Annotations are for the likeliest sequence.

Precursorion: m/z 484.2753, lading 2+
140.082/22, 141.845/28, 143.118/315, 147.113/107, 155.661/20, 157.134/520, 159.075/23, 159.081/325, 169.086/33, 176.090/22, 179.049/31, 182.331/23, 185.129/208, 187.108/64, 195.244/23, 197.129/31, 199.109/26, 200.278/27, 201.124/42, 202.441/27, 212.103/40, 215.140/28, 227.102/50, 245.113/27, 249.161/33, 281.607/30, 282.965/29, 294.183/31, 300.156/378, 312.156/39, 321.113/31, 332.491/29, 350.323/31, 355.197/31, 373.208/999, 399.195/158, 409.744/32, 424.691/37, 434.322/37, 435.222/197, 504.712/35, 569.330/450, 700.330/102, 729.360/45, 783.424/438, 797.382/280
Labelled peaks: y1 +K 147.113; y3 +PE 373.208; y5 +PV 569.330; y7 +DV 783.424; b2 +AL 185.129; b3 +D 300.156; y3-18 355.197; a2 157.134; VP internal 197.129; PE-28 internal 199.109; PE internal 227.102; PVP internal 294.183; DVP internal 312.156
Possible sequences: {"ALDVPVPEK": 0.98}
Modifications: none
Calculated mass: 966.5386 Da
Explained intensity: 60%
Bond coverage: 5 of 8
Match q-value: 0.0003
Protein match: FSD1-like protein (Fsd1l, Q8BYN5)

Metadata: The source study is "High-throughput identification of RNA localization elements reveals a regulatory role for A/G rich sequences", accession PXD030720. Organism(s): Mus musculus. Sample conditions: material: RNA pull-down eluate from differentiated neuronal cell lysate; extract: desthiobiotinylated RNA affinity purification. The sample was digested using trypsin. The instrument used was Q Exactive HF. The software merged each recognised isotope cluster into one peak at charge 1.